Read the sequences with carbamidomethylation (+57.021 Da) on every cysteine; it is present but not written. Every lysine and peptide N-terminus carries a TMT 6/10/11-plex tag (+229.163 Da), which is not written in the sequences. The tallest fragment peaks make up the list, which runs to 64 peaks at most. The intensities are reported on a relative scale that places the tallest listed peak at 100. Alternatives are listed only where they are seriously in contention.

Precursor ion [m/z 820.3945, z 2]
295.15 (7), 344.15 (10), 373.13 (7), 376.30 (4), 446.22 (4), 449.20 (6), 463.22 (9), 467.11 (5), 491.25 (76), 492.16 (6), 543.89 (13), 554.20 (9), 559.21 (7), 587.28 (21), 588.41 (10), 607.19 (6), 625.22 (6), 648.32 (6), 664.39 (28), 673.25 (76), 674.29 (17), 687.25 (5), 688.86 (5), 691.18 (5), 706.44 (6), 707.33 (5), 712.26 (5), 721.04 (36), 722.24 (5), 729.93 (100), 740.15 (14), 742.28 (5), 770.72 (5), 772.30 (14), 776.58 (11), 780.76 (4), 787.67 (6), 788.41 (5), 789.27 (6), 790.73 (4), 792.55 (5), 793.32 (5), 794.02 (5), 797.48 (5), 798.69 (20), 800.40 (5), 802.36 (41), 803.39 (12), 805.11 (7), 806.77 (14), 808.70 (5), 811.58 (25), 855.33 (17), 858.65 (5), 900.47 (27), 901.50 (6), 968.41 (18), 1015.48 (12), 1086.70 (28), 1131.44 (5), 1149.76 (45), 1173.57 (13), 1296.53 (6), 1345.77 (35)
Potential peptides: {"NFPPSQDASGDLY": "99%"}
Mods: only the fixed ones
Calculated monoisotopic mass: 1638.7729 Da
Share of listed intensity explained: 39%
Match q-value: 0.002
Observed mass: 1638.774 Da
Stretches of unproven order: P3-S5, G10-D11, L12-Y13
Ion assignments: 295.15 (y2) | 344.15 (b1) | 449.20 (y4-H2O) | 463.22 (a2) | 467.11 (y4) | 491.25 (b2) | 492.16 (b2 isotope) | 554.20 (y5) | 607.19 (y6-H2O) | 625.22 (y6) | 740.15 (y7) | 772.30 (b5) | 811.58 (parent-H2O^2+) | 900.47 (b6) | 901.50 (b6 isotope) | 1015.48 (b7) | 1086.70 (b8) | 1131.44 (y11-H2O) | 1149.76 (y11) | 1173.57 (b9) | 1296.53 (y12) | 1345.77 (b11)

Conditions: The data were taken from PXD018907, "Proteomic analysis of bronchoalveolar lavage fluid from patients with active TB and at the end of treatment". The sample was obtained from Homo sapiens. Recorded for this sample: material: bronchoalveolar lavage fluid supernatant; mixed groups: active TB pretreatment and end of treatment in one TMT set; extract: albumin and IgG depleted, C18 StageTip fractionated peptides; fraction: fraction 2. Proteolysis was carried out with trypsin. Instrument: Orbitrap Fusion Lumos; fragmentation: CID. Fragment masses are of low resolution, good to about 0.5 m/z.